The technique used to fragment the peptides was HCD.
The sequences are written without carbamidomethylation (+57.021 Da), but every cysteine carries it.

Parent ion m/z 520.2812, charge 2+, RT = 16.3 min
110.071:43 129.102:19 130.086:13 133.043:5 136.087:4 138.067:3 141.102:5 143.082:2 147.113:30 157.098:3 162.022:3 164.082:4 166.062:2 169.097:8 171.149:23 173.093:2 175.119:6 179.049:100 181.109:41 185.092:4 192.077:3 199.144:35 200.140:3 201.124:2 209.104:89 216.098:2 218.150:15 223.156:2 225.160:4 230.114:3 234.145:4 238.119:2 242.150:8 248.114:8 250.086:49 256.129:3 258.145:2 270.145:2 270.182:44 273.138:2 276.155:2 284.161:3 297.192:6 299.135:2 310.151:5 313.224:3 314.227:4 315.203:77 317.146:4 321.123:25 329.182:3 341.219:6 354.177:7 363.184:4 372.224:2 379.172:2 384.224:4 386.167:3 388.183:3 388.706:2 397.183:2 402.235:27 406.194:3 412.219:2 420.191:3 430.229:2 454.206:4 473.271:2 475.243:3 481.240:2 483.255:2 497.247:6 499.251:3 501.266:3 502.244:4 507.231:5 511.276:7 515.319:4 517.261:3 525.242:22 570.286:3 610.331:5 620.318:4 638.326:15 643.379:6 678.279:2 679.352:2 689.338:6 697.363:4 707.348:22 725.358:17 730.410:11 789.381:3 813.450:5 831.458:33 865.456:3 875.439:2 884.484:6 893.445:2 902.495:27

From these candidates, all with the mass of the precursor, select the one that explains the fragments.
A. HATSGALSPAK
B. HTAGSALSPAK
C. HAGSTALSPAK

Answer: A
For the b and y ions, the match counts are 18 for A, 14 for B and 14 for C.

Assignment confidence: 99%
Fragment assignments:
110.071	imm(H)
129.102	y1-H2O
130.086	y1-NH3
141.102	int(PA-CO)
147.113	y1
157.098	int(SP-CO)
169.097	int(PA)
173.093	int(AT)
181.109	a2
185.092	int(SP)
200.140	y2-H2O
201.124	y2-NH3
209.104	b2
216.098	int(SGA)
218.150	y2
238.119	int(SPA-H2O)
242.150	int(GAL)
256.129	int(SPA)
297.192	y3-H2O
310.151	b3
315.203	y3
317.146	int(ATSG)
329.182	int(SGAL)
354.177	b8-H2O++
363.184	b8++
379.172	b4-H2O
384.224	y4-H2O
397.183	b4
402.235	y4
454.206	b5
497.247	a6
507.231	b6-H2O
511.276	prec-H2O++
515.319	y5
525.242	b6
610.331	a7
620.318	b7-H2O
638.326	b7
643.379	y7
697.363	a8
707.348	b8-H2O
725.358	b8
730.410	y8
813.450	y9-H2O
831.458	y9
865.456	a10
875.439	b10-H2O
884.484	y10-H2O
893.445	b10
902.495	y10